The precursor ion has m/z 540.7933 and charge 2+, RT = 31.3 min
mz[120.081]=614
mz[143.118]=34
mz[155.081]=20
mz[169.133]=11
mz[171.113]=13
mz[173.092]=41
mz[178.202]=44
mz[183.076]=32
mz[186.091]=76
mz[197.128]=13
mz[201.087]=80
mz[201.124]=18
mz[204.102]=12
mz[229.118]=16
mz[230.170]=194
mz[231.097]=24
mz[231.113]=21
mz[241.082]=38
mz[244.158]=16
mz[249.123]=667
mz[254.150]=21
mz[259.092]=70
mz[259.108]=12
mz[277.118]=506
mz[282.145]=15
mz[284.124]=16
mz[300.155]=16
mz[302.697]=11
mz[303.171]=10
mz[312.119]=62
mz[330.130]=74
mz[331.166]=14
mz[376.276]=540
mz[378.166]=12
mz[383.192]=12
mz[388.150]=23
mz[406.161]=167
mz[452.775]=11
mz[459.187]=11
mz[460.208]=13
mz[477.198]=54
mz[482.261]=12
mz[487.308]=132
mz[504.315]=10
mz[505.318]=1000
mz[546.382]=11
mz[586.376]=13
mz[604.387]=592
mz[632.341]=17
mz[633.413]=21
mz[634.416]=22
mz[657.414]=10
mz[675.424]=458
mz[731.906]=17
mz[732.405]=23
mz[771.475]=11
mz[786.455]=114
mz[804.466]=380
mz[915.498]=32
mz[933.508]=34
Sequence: FEEAVEK[TMT6plex] (prob. 99%)
Mods: a TMT 6/10/11-plex tag on K7
Elemental formula: C46[13C]4H78N9[15N]O16
Calculated mass: 1079.5702 Da
Explained intensity: 93%
Bond coverage: 6 of 6
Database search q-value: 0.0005
Source protein: Coatomer subunit alpha (Copa, Q8CIE6)
Protein positions: 1022-1028
Species: Mus musculus
Precursor neutral mass: 1079.572 Da
Interpreted peaks:
mz[120.081]=614 immonium F
mz[143.118]=34 internal AV-CO
mz[155.081]=20 ?
mz[169.133]=11 ?
mz[171.113]=13 internal AV
mz[173.092]=41 internal EA-CO
mz[178.202]=44 ?
mz[183.076]=32 internal EA-H2O
mz[186.091]=76 ?
mz[197.128]=13 ?
mz[201.087]=80 internal EA
mz[201.124]=18 internal VE-CO
mz[204.102]=12 ?
mz[229.118]=16 internal VE
mz[230.170]=194 intact tag
mz[231.097]=24 internal EE-CO
mz[231.113]=21 ?
mz[241.082]=38 internal EE-H2O
mz[244.158]=16 ?
mz[249.123]=667 a2
mz[254.150]=21 ?
mz[259.092]=70 internal EE
mz[259.108]=12 b2-H2O
mz[277.118]=506 b2
mz[282.145]=15 internal EAV-H2O
mz[284.124]=16 ?
mz[300.155]=16 internal EAV
mz[302.697]=11 ?
mz[303.171]=10 ?
mz[312.119]=62 internal EEA-H2O
mz[330.130]=74 internal EEA
mz[331.166]=14 ?
mz[376.276]=540 y1
mz[378.166]=12 a3
mz[383.192]=12 ?
mz[388.150]=23 b3-H2O
mz[406.161]=167 b3
mz[452.775]=11 ?
mz[459.187]=11 b4-H2O
mz[460.208]=13 ?
mz[477.198]=54 b4
mz[482.261]=12 ?
mz[487.308]=132 y2-H2O
mz[504.315]=10 ?
mz[505.318]=1000 y2
mz[546.382]=11 ?
mz[586.376]=13 y3-H2O
mz[604.387]=592 y3
mz[632.341]=17 ?
mz[633.413]=21 ?
mz[634.416]=22 ?
mz[657.414]=10 y4-H2O
mz[675.424]=458 y4
mz[731.906]=17 ?
mz[732.405]=23 ?
mz[771.475]=11 ?
mz[786.455]=114 y5-H2O
mz[804.466]=380 y5
mz[915.498]=32 y6-H2O
mz[933.508]=34 y6

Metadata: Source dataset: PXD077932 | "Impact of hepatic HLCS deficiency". Organism(s): Mus musculus. Recorded for this sample: run type: fraction series; material: liver; genotype: Hlcs floxed; time: 24 h fasted; tmt mix: eGFP-injected control and iCre-injected Hlcs liver knockout; fraction: 14. Proteins were digested with trypsin. The instrument was Orbitrap Fusion Lumos, and the fragmentation method was HCD.